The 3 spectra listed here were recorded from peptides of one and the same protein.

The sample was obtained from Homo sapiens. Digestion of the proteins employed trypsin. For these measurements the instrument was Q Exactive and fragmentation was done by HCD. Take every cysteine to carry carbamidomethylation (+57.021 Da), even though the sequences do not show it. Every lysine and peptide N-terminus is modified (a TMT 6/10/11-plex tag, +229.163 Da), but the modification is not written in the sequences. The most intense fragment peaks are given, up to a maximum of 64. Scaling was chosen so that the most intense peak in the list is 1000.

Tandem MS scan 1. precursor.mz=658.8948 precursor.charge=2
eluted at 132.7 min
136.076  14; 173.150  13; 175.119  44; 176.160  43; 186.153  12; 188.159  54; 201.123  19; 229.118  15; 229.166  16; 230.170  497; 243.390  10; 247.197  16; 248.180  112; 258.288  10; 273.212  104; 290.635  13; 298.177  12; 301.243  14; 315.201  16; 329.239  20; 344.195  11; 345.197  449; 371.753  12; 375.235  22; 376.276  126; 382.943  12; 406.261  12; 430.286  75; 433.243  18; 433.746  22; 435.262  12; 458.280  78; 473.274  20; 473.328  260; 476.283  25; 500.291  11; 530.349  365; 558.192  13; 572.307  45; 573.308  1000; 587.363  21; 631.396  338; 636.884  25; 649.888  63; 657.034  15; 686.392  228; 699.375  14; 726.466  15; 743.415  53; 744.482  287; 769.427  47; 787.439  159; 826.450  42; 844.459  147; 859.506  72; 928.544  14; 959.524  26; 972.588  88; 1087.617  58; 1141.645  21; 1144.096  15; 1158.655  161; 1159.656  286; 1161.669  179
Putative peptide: DIDITGPK (almost certain, 99%)
Assignments: 376.276 [y1], 473.328 [y2], 530.349 [y3], 631.396 [y4], 744.482 [y5], 859.506 [y6], 972.588 [y7], 345.197 [b1], 458.280 [b2], 573.308 [b3], 686.392 [b4], 787.439 [b5], 844.459 [b6], 726.466 [y5-H2O], 769.427 [b5-H2O], 826.450 [b6-H2O], 430.286 [a2], 649.888 [parent-H2O 2+], 201.123 [internal-ID-CO], 229.118 [internal-ID], 230.170 [cleaved tag]

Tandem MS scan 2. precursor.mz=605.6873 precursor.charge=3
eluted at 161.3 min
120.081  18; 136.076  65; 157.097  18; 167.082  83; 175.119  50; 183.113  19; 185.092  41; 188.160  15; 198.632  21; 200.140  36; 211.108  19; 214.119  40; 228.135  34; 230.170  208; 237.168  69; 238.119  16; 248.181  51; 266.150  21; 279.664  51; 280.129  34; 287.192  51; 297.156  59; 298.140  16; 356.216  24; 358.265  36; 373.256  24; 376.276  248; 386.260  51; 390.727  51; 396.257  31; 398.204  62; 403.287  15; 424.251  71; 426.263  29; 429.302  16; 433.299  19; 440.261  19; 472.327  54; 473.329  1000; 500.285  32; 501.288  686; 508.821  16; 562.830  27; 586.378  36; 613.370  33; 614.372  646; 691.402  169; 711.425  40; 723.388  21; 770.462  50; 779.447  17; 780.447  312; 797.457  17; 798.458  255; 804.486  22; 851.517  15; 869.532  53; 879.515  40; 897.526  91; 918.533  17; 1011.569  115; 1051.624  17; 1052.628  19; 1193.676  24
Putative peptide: GVDLPSVNLSMPK (almost certain, 99%)
Assignments: 376.276 [y1], 473.329 [y2], 237.168 [y2 2+], 691.402 [y4], 804.486 [y5], 918.533 [y6], 287.192 [b1], 386.260 [b2], 501.288 [b3], 614.372 [b4], 711.425 [b5], 798.458 [b6], 897.526 [b7], 1011.569 [b8], 780.447 [b6-H2O], 879.515 [b7-H2O], 1193.676 [b10-H2O], 358.265 [a2], 586.378 [a4], 770.462 [a6], 869.532 [a7], 157.097 [internal-PS-CO], 167.082 [internal-PS-H2O], 185.092 [internal-PS], 200.140 [internal-NL-CO], 214.119 [internal-VN], 228.135 [internal-NL], 398.204 [internal-PSVN], 230.170 [cleaved tag]

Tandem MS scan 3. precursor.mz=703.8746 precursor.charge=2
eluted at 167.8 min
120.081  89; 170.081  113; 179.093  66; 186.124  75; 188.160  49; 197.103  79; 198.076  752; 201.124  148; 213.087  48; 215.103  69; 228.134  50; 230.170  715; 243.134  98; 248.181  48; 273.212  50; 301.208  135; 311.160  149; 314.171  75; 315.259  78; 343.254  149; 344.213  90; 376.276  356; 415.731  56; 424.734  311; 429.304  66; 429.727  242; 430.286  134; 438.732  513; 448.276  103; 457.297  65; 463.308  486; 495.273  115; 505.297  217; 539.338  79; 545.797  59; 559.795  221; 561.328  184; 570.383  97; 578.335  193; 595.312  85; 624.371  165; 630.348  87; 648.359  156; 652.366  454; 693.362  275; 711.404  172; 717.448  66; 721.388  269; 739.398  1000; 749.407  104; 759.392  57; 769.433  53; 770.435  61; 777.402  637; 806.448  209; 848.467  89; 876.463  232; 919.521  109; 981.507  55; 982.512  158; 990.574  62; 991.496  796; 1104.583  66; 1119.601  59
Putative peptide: ISMSEVDLNVA (almost certain, 99%)
Assignments: 630.348 [y6], 759.392 [y7], 343.254 [b1], 430.286 [b2], 561.328 [b3], 648.359 [b4], 777.402 [b5], 876.463 [b6], 991.496 [b7], 1104.583 [b8], 315.259 [a1], 749.407 [a5], 230.170 [cleaved tag]

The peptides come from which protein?
Neuroblast differentiation-associated protein AHNAK (AHNAK, Q09666).